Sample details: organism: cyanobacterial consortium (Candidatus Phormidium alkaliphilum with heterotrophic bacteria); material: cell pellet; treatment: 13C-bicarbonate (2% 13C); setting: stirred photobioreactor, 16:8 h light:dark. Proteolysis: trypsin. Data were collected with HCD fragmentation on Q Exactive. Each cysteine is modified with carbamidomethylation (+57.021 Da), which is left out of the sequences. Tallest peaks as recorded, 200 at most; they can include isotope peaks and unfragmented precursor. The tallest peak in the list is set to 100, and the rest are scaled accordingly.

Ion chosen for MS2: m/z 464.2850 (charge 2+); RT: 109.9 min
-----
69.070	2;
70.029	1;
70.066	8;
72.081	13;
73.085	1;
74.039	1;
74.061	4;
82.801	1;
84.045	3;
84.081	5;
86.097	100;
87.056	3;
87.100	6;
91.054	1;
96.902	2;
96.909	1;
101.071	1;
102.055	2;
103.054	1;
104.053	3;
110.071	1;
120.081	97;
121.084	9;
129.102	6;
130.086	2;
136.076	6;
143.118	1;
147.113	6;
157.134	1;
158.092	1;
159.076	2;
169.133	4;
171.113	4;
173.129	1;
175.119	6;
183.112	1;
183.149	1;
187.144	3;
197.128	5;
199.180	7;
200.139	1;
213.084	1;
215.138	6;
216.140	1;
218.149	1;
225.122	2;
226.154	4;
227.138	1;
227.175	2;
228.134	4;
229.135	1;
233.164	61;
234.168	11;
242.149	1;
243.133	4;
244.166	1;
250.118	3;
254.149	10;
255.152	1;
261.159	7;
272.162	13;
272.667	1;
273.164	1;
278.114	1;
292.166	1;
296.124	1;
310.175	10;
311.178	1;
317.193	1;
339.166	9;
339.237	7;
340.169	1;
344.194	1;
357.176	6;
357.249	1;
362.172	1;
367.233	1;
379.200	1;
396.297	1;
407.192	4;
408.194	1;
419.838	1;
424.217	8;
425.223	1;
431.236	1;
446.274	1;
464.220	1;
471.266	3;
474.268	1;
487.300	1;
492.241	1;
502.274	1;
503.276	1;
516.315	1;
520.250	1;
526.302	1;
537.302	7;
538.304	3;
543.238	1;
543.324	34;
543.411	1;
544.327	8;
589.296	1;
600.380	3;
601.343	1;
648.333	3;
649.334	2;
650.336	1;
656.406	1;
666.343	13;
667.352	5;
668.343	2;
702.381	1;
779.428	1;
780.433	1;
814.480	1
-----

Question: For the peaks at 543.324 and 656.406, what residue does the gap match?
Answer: They sit 113.082 apart, and that matches leucine or isoleucine (L/I) (residue mass 113.084).

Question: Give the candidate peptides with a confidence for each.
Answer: LGTLPGLTR
Probability correct: 95%

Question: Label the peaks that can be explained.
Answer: 86.097 [imm L/I], 543.324 [y5], 272.162 [b3], 254.149 [b3-H2O], 70.066 [imm P], 544.327 [y5 iso1], 175.119 [y1], 87.100 [imm L/I iso1], 74.061 [imm T], 171.113 [b2], 446.274 [y4], 367.233 [b4-H2O], 656.406 [y6], 143.118 [a2], 526.302 [y5-NH3], 158.092 [y1-NH3], 814.480 [y8], 244.166 [a3], 255.152 [b3-H2O iso1], 273.164 [b3 iso1]
Probable co-eluting peptide: FIELNYK/2 at m/z 463.75, with 147.113 [y1], 261.159 [b2], 310.175 [y2], 424.217 [y3], 537.302 [y4], 666.343 [y5], 779.428 [y6]